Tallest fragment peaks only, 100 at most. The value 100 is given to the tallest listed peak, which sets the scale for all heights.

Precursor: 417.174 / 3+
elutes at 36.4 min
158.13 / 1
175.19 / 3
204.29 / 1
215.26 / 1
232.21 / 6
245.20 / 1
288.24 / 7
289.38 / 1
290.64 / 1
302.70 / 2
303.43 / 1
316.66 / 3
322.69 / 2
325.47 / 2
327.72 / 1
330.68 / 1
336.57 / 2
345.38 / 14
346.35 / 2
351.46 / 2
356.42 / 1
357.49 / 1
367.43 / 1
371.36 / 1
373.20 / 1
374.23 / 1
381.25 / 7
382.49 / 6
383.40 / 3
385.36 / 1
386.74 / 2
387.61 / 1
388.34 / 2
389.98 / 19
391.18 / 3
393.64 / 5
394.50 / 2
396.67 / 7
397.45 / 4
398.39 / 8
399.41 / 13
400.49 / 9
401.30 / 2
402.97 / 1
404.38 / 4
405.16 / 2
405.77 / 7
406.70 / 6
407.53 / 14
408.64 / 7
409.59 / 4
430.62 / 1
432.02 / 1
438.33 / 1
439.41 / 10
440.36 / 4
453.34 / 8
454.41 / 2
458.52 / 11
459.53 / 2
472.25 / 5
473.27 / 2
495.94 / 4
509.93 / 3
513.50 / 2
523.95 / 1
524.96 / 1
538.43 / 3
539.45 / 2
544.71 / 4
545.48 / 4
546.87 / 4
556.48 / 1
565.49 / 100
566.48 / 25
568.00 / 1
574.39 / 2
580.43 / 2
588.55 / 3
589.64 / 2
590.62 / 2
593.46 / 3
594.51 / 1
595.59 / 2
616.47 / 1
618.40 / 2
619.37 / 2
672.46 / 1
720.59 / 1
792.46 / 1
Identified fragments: 175.19 = y1; 232.21 = y2; 345.38 = y3; 618.40 = y5; 389.98 = y6^2; 472.25 = b3; 316.66 = b4^2; 396.67 = b5^2; 453.34 = b6^2; 509.93 = b7^2; 458.52 = y7^2 or y4; 473.27 = b3 M+1
Proposed peptide: C[Propionamide]C[Carbamidomethyl]HC[Carbamidomethyl]C[Carbamidomethyl]LLGR
How sure: fair
Alternatives: none

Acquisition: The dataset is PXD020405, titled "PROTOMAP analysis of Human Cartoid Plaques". Material from Homo sapiens was analysed. Conditions of this sample: material: carotid atherosclerotic plaque tissue; clinical group: carotid atherosclerosis; method: SDS-PAGE in-gel tryptic digest, label-free LC-MS/MS; fraction: gel band 5. Proteolysis was carried out with trypsin. Spectra were acquired by CID fragmentation. Fragment m/z values are accurate only to about 0.5.